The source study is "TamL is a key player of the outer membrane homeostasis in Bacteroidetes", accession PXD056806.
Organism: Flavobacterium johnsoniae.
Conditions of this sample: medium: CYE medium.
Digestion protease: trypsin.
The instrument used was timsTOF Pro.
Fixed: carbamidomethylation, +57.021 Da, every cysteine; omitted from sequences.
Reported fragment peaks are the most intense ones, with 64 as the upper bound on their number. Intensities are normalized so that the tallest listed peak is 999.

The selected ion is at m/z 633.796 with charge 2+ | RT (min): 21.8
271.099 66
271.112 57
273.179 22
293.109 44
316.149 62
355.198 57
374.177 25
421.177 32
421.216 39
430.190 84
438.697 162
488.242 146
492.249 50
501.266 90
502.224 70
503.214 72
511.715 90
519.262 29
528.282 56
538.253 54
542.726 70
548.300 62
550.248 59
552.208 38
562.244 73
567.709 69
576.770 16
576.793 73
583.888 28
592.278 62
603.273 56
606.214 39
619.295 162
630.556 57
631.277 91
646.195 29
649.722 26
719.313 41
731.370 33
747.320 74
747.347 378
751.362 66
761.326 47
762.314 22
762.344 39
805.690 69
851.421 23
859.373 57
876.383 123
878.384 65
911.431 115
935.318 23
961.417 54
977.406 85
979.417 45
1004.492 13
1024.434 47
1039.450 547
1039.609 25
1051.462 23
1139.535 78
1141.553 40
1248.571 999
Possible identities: {"QVYEQMSEPR": 0.99}
Chemical formula: C53H83N15O19S
Calculated mass: 1265.5710 Da
Backbone bonds with an ion: 5 of 9
Protein match: NADH-quinone oxidoreductase subunit B (nuoB, A5FKI9)
Position in protein: 95-104
Species: Flavobacterium johnsoniae
Order not fixed by the main ion series: Q1-V2, S7-R10
Fragment ions:
y4+	488.242
y5+	619.295
y6+	747.347
y6++	374.177
y7+	876.383
y7++	438.697
y8+	1039.450
y7-NH3+	859.373
y7-NH3++	430.190
y8-NH3++	511.715
b4-H2O+	502.224
b4-NH3+	503.214
b5-NH3+	631.277
b6-H2O+	761.326
b6-NH3+	762.314
b8-H2O+	977.406
internal YEQM	552.208